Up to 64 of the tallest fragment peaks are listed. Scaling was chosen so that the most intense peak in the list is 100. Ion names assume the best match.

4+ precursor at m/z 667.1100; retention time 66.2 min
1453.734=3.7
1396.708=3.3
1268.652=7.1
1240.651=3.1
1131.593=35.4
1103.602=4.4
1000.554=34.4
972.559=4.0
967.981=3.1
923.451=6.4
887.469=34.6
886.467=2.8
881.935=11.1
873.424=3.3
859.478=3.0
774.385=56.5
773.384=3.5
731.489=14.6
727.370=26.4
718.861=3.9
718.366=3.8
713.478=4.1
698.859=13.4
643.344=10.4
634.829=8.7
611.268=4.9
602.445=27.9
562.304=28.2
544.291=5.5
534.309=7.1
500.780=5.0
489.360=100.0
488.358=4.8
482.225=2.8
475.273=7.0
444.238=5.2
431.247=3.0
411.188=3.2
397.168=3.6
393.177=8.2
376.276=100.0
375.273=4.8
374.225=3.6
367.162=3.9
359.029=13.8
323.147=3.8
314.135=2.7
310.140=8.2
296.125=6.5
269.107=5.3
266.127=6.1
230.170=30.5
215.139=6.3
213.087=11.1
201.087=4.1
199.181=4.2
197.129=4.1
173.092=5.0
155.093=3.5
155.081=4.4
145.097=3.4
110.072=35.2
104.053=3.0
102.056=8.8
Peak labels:
  376.276 y1
  489.360 y2
  602.445 y3
  731.489 y4
  374.225 b2
  475.273 b3
  562.304 b4
  774.385 b6
  887.469 b7
  1000.554 b8
  1131.593 b9
  1268.652 b10
  634.829 b10(2+)
  1396.708 b11
  698.859 b11(2+)
  1453.734 b12
  727.370 b12(2+)
  881.935 b15(2+)
  967.981 b17(2+)
  713.478 y4-H2O
  544.291 b4-H2O
  718.366 b12-H2O(2+)
  718.861 b12-NH3(2+)
  873.424 b15-NH3(2+)
  923.451 b16-H2O(2+)
  534.309 a4
  859.478 a7
  972.559 a8
  1103.602 a9
  1240.651 a10
  145.097 internal-TA-CO
  155.081 internal-GP
  173.092 internal-TA
  201.087 internal-AE
  213.087 internal-PD
  266.127 internal-HQ
  269.107 internal-MH
  296.125 internal-PDT-H2O
  310.140 internal-PPD
  314.135 internal-PDT
  323.147 internal-HQG
  367.162 internal-GPPD
  397.168 internal-MHQ
  411.188 internal-PPDT
  482.225 internal-PPDTA
  611.268 internal-PPDTAE
  102.056 E immonium
  104.053 M immonium
  110.072 H immonium
  230.170 whole tag
Likeliest peptide: (+229.16)-GSTSPDLLMHQGPPDTAEIIK(+229.16)
Estimated confidence: 0.90
PTMs: a TMT 6/10/11-plex tag on the N-terminus and a TMT 6/10/11-plex tag on K21
Monoisotopic mass: 2664.4198 Da
Error: -3.4 ppm
Intensity explained: 90%
Cleavages seen: 15 of 20
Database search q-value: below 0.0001
Measured neutral mass: 2664.411 Da

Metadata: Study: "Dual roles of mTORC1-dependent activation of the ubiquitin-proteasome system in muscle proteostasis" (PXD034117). Origin (species): Mus musculus. Experimental condition: material: skeletal muscle. Digestion protease: trypsin. These spectra were measured on Q Exactive HF.